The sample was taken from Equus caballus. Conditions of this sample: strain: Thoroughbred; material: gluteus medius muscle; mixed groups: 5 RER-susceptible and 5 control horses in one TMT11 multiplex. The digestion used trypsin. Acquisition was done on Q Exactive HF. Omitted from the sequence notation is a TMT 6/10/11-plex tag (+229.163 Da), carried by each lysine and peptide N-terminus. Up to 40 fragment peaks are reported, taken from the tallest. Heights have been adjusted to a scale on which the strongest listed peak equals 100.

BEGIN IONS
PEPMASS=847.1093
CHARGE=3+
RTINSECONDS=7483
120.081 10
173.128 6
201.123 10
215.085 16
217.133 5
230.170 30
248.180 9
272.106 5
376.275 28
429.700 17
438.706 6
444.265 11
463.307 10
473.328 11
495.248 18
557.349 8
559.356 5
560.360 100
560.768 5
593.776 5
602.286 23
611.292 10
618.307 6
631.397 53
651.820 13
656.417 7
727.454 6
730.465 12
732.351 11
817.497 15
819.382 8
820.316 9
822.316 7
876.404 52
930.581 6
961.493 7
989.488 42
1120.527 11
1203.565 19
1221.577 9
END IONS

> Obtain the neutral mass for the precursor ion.
2538.306 Da = 3 × (m/z − 1.00728).

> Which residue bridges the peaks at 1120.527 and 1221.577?
Measured gap 101.050 versus residue mass 101.048: a match to threonine (T).

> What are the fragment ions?
376.275 is y1 +K, 463.307 is y2 +S, 560.360 is y3 +P, 631.397 is y4 +A, 730.465 is y5 +V, 817.497 is y6 +S, 930.581 is y7 +L, 618.307 is b3 +DSW, 732.351 is b4 +N, 819.382 is b5 +S, 876.404 is b6 +G, 989.488 is b7 +I, 1120.527 is b8 +M, 1221.577 is b9 +T, 1203.565 is b9-H2O, 961.493 is a7, 173.128 is internal-TV-CO, 201.123 is internal-TV, 230.170 is tag ion

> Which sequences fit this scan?
1. DSWNSGIMTVMSALSVAPSK	very strong